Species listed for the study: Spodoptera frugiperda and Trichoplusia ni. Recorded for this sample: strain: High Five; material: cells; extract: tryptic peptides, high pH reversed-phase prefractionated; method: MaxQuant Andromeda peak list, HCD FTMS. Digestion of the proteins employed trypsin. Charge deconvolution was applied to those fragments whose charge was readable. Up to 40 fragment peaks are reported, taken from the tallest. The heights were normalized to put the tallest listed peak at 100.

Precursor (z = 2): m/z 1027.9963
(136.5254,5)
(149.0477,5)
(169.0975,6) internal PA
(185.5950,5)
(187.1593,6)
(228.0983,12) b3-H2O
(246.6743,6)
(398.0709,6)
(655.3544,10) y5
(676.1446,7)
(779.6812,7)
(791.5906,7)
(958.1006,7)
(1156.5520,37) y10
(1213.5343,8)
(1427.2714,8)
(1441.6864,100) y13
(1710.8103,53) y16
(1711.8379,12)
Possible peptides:
- ASSVPATPSTPMTGDFGIYR 0.60
Precursor neutral mass: 2053.978 Da